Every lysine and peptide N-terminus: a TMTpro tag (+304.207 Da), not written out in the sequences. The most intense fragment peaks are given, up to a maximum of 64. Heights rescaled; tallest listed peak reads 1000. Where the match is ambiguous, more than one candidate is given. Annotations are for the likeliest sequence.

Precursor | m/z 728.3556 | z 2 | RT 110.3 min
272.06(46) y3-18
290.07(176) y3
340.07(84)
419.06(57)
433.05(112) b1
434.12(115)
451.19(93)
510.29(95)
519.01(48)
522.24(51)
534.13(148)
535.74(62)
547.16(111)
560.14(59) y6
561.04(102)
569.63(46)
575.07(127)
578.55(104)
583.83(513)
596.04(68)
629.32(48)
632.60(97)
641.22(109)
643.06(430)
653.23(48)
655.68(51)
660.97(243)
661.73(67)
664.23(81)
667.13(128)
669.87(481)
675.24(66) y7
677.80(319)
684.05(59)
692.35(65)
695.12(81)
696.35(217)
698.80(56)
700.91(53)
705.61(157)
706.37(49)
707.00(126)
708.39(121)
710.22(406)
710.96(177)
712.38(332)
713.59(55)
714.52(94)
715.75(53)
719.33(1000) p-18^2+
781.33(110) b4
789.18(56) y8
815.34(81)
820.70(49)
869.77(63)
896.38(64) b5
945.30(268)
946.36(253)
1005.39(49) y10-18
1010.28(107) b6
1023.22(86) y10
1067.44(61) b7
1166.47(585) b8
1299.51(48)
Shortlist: {"QYANDNGVDGV": "99%"}
Theoretical neutral mass: 1454.6962 Da
Precursor mass error: +0.3 ppm
Matched intensity: 28%
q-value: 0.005
From protein: Immunoglobulin G-binding protein G (spg, P06654)
Location: 328-338
Stretches of unproven order: Y2-A3, D9-V11

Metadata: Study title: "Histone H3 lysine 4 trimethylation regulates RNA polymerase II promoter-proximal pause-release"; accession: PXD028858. Species: Mus musculus. Experimental condition: strain: E14 embryonic stem cells, DPY30-mAID; material: cells; extract: immunoprecipitate; mixed conditions: vehicle (DMSO) 0 h and auxin 8 h; anti-RNA polymerase II and IgG control pull-downs. For digestion, trypsin was used. Fragmentation was carried out by CID, with Orbitrap Fusion Lumos as the instrument. MS2 resolution: low (0.5 m/z tolerance).